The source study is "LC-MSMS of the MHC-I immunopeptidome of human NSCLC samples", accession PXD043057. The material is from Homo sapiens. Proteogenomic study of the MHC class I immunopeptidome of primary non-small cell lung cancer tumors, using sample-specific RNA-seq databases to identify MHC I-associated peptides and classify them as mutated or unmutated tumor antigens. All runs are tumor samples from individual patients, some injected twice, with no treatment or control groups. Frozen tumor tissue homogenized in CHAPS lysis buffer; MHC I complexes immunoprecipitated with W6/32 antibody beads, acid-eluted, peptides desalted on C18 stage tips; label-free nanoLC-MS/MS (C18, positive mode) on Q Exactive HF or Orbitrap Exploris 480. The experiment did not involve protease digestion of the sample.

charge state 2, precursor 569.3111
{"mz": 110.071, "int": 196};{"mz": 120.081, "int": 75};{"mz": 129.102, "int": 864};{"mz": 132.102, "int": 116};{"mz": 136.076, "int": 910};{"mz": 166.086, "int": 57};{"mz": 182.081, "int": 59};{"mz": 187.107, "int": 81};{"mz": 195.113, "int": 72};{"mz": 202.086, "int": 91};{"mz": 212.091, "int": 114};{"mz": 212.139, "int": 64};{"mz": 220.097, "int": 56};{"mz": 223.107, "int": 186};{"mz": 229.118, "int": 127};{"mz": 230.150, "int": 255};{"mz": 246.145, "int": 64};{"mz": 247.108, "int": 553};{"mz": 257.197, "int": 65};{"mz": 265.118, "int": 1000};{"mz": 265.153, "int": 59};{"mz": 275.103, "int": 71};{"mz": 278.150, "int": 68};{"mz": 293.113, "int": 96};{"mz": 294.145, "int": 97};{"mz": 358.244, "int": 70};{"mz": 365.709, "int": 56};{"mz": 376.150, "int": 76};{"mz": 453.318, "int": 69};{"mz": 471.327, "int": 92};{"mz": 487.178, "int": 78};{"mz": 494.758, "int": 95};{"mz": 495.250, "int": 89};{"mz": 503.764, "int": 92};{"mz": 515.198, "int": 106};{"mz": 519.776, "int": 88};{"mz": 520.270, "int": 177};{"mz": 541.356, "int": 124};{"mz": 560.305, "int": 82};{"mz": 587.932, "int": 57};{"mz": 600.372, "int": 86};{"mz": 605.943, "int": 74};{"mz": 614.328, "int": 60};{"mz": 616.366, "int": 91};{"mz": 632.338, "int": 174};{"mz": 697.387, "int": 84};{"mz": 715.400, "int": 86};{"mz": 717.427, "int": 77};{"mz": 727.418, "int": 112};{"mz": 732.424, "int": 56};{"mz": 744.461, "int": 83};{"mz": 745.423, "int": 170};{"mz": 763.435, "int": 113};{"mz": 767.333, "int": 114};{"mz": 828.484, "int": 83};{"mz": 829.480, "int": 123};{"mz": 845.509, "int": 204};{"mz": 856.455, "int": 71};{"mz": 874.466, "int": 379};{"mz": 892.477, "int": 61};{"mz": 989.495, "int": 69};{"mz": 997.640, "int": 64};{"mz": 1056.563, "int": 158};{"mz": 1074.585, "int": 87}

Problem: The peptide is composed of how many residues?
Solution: 9 amino acid residues.

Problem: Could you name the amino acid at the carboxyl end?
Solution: That is leucine or isoleucine (L/I).

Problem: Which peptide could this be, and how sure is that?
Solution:
1) EYTKKIENL - 99%

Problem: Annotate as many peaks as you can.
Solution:
* 132.102 = y1
* 246.145 = y2
* 616.366 = y5
* 744.461 = y6
* 845.509 = y7
* 293.113 = b2
* 763.435 = b6
* 892.477 = b7
* 503.764 = b8++
* 229.118 = y2-NH3
* 828.484 = y7-NH3
* 275.103 = b2-H2O
* 376.150 = b3-H2O
* 632.338 = b5-H2O
* 745.423 = b6-H2O
* 874.466 = b7-H2O
* 989.495 = b8-NH3
* 494.758 = b8-H2O++
* 495.250 = b8-NH3++
* 265.118 = a2
* 560.305 = prec-H2O++
* 212.139 = internal TK-H2O
* 230.150 = internal TK
* 257.197 = internal KK
* 358.244 = internal TKK
* 471.327 = internal TKKI
* 136.076 = imm. Y